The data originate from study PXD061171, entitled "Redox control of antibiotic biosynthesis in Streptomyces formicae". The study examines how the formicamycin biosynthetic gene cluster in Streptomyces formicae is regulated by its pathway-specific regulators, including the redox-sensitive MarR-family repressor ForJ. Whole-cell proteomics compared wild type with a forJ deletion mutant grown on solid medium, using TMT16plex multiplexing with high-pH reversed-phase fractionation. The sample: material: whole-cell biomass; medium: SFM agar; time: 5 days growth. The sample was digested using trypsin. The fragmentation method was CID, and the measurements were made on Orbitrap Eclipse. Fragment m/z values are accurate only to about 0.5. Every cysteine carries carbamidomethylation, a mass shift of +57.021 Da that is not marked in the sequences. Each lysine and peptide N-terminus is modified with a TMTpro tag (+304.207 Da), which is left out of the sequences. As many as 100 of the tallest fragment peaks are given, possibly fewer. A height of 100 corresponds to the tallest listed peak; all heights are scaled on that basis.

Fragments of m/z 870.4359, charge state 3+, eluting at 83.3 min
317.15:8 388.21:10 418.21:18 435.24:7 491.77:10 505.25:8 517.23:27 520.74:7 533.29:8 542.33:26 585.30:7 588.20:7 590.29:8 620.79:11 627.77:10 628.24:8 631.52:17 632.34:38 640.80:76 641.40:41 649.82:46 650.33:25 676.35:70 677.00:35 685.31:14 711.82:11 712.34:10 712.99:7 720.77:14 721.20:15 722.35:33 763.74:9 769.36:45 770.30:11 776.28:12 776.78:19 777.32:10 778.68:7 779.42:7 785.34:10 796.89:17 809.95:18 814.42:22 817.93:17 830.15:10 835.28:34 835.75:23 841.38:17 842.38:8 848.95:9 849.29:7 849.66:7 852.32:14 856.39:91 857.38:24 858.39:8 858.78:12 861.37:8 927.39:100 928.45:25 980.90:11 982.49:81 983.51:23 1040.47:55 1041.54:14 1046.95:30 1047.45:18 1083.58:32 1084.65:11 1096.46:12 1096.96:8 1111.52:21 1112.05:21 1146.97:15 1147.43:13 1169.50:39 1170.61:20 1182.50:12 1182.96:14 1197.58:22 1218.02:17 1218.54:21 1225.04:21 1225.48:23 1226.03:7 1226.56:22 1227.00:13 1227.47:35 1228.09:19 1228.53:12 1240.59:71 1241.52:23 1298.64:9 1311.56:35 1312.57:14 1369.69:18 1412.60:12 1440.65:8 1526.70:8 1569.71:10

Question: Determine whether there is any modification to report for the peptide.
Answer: Negative.

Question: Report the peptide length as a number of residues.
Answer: Peptide length = 22 residues.

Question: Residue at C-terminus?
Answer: It is arginine (R).

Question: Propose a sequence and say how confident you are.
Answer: LSGCFITNTAAELASHDEAAAR
Confidence: 0.99

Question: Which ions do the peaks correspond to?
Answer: y3 at 317.15; y4 at 388.21; b1 at 418.21; b5^2+ at 435.24; b2 at 505.25; y5 at 517.23; y10^2+ at 520.74; y11^2+ at 585.30; y12^2+ at 620.79; y6 at 632.34; b9^2+ at 649.82; b11-18^2+ at 711.82; b11^2+ at 720.77; b4 at 722.35; y15^2+ at 763.74; y7 at 769.36; y7 M+1 at 770.30; b12^2+ at 785.34; y16^2+ at 814.42; a5 at 841.38; y8 at 856.39; y8 M+1 at 857.38; y9 at 927.39; y9 M+1 at 928.45; b6 at 982.49; b6 M+1 at 983.51; y10 at 1040.47; y10 M+1 at 1041.54; b17^2+ at 1046.95; b7 at 1083.58; b7 M+1 at 1084.65; y21^2+ at 1096.46; b18^2+ at 1111.52; b19^2+ at 1146.97; y11 at 1169.50; y11 M+1 at 1170.61; b20^2+ at 1182.50; b8 at 1197.58; b21^2+ at 1218.54; y12 at 1240.59; y12 M+1 at 1241.52; b9 at 1298.64; y13 at 1311.56; y13 M+1 at 1312.57; b10 at 1369.69; y14 at 1412.60; b11 at 1440.65; y15 at 1526.70; b12 at 1569.71

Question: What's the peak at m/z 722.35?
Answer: The ion at m/z 722.35 is b4, corresponding to the first 4 residues (LSGC), charge 1+.

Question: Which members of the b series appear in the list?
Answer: b1, b2, b4, b5, b6, b7, b8, b9, b10, b11, b12, b17, b18, b19, b20 and b21.

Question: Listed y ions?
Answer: y3, y4, y5, y6, y7, y8, y9, y10, y11, y12, y13, y14, y15, y16 and y21.